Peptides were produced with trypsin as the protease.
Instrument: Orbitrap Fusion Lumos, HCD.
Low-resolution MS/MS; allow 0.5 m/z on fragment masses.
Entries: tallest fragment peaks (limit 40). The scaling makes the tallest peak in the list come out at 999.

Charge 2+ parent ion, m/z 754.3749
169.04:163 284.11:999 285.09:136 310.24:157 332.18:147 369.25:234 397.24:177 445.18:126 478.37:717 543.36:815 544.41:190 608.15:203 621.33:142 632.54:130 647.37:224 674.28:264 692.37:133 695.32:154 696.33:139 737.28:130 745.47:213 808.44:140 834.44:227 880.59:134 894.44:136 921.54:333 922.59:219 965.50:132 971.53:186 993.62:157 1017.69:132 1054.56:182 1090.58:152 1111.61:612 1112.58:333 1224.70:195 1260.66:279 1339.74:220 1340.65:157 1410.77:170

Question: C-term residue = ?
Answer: K = lysine.

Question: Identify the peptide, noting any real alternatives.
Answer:
  PADIGGYYQPDLAK: 99%

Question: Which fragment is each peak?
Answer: b3 = 284.11, y5 = 543.36, y10 = 1111.61, y10 13C = 1112.58, b7 = 674.28, a4 = 369.25, y7 = 834.44, y12 = 1339.74, precursor-H2O²⁺ = 745.47, y11 = 1224.70, y5 13C = 544.41, y9 = 1054.56, b4 = 397.24, y13 = 1410.77, b2 = 169.04, y12 13C = 1340.65, b9 = 965.50

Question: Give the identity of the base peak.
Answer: The peak at m/z 284.11 is b3: the first 3 residues (PAD), charge 1+.

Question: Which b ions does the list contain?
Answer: b2, b3, b4, b7 and b9.